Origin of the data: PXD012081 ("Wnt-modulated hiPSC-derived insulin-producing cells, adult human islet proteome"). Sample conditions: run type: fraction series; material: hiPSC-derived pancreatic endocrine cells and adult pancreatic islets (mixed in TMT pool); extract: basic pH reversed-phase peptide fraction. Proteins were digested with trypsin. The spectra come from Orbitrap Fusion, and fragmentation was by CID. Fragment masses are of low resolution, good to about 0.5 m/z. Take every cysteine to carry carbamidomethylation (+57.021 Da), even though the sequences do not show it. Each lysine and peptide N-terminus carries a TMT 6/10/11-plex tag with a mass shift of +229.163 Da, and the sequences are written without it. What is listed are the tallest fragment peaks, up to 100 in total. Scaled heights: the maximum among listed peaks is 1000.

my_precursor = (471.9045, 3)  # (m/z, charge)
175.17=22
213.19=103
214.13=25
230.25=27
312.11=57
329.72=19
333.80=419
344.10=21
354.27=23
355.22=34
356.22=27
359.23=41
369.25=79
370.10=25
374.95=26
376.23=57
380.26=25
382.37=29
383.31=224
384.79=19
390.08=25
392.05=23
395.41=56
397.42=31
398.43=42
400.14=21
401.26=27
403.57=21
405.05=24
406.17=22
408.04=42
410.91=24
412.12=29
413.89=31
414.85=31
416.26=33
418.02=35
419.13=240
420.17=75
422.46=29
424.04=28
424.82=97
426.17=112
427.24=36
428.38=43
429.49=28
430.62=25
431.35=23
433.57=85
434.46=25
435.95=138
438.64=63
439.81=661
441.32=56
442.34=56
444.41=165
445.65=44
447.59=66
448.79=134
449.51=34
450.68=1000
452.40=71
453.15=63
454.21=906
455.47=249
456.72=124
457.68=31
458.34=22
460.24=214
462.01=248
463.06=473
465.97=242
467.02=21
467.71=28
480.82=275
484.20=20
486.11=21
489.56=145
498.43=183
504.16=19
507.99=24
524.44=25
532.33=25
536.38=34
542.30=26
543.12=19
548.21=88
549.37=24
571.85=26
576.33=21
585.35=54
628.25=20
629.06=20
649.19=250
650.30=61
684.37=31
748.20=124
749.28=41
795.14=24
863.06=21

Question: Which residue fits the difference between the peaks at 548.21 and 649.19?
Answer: Between the peaks lies a gap of 100.98, matching threonine (T), for which the residue mass is 101.05.

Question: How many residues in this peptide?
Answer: Residue count: 10.

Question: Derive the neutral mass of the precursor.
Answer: First m/z − 1.00728, then × 3: 1412.692 Da.

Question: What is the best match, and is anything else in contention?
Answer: SHPDVTEPM(ox)R
Probability correct: 0.99

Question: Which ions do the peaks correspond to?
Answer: 419.13 (y_3); 548.21 (y_4); 649.19 (y_5); 748.20 (y_6); 480.82 (y_8(2+)); 454.21 (b_2); 333.80 (b_4(2+)); 383.31 (b_5(2+)); 433.57 (b_6(2+)); 498.43 (b_7(2+)); 424.82 (b_6-H2O(2+)); 426.17 (a_2); 465.97 (p-H2O(3+)); 420.17 (y_3 13C); 650.30 (y_5 13C); 749.28 (y_6 13C)

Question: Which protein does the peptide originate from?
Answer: Ral GTPase-activating protein subunit alpha-2 (RALGAPA2, Q2PPJ7), residues 701 to 710.